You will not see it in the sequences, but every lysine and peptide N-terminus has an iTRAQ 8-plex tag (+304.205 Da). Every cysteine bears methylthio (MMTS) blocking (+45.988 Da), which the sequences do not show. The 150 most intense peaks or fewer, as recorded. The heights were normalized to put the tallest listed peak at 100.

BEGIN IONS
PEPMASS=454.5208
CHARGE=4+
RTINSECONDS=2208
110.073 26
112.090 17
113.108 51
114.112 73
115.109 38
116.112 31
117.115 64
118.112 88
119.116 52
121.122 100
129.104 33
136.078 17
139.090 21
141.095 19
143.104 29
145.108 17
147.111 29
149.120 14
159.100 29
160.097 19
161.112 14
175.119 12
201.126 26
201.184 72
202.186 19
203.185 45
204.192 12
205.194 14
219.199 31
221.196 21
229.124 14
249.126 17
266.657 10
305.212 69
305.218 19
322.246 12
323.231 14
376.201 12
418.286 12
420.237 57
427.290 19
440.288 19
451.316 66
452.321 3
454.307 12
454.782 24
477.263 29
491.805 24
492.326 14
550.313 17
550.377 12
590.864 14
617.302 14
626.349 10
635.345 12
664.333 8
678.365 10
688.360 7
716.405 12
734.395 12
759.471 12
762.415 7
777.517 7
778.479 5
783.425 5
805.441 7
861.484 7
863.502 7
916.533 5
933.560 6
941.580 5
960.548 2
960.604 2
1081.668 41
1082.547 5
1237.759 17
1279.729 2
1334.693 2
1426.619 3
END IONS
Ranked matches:
1. DGTGVVEFVRK (confidence 99%)
Modified residues: only the fixed ones
Theoretical neutral mass: 1814.0512 Da
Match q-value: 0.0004
Measured neutral mass: 1814.054 Da
Peaks accounted for: [(113.108, "reporter"), (114.112, "reporter"), (115.109, "reporter"), (116.112, "reporter"), (117.115, "reporter"), (118.112, "reporter"), (119.116, "reporter"), (121.122, "reporter"), (305.212, "cleaved tag"), (420.237, "b1"), (427.290, "y4^2"), (451.316, "y1"), (452.321, "y1+i"), (477.263, "b2"), (491.805, "y5^2"), (550.313, "a3"), (590.864, "y7^2"), (734.395, "b5"), (1081.668, "y6"), (1237.759, "y8")]

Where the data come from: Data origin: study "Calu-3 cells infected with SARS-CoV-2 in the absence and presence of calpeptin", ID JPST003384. In terms of species, the sample is from Homo sapiens. The sample: strain: Calu-3; material: cells. Proteins were subjected to digestion with trypsin. The instrument in this experiment was TripleTOF 5600.